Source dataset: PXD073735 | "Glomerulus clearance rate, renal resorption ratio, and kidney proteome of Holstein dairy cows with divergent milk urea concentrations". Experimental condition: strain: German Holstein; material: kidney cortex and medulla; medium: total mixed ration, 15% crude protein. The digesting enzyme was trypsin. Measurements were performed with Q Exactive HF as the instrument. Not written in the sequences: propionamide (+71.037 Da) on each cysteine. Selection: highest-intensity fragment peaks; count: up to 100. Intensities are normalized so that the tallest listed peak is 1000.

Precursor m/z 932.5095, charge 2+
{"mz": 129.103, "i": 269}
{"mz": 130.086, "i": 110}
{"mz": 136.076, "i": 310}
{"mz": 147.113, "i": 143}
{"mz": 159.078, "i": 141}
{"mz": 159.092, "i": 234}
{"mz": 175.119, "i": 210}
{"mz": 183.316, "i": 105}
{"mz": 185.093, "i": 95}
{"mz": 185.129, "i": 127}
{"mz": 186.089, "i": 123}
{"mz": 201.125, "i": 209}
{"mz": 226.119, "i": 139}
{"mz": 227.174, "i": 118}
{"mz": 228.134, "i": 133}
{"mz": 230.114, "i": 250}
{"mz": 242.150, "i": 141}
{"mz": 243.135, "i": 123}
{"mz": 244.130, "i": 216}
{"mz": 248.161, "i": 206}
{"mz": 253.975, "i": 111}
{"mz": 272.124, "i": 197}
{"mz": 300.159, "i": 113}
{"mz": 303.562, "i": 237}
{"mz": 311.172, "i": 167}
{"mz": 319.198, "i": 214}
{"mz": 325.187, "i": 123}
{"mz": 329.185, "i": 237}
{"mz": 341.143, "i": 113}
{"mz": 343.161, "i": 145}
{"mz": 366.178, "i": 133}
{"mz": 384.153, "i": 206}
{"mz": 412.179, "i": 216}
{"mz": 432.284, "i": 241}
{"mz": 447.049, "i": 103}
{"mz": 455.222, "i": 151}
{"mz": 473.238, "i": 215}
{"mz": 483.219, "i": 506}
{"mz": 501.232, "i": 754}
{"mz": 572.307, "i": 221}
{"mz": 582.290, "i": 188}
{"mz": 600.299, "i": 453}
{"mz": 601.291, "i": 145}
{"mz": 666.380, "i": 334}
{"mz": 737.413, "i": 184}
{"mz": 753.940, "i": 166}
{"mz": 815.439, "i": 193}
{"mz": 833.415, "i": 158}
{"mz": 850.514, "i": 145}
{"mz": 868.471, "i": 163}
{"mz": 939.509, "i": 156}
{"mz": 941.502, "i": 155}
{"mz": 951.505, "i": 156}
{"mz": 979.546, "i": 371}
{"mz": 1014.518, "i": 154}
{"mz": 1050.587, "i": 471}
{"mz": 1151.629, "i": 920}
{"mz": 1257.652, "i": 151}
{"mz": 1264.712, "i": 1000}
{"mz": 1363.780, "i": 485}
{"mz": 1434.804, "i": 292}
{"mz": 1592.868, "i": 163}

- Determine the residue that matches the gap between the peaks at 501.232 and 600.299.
  Taking the difference yields 99.067, in agreement with valine (V), residue mass 99.068.

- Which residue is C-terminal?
  Lysine, written K.

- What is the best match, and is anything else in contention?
  DGVSAAVITAELASFLATK (99%)

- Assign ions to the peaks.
  129.103: y1-H2O
130.086: y1-NH3
147.113: y1
159.078: int SA
185.129: int LA
230.114: int SAA
242.150: int AAV
243.135: int EL
244.130: a3
248.161: y2
272.124: b3
319.198: y3
329.185: int VSAA
341.143: b4-H2O
412.179: b5-H2O
432.284: y4
473.238: a6
483.219: b6-H2O
501.232: b6
572.307: a7
582.290: b7-H2O
600.299: b7
666.380: y6
737.413: y7
850.514: y8
979.546: y9
1014.518: b11
1050.587: y10
1151.629: y11
1264.712: y12
1363.780: y13
1434.804: y14
1592.868: y16

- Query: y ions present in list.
  y1, y2, y3, y4, y6, y7, y8, y9, y10, y11, y12, y13, y14 and y16.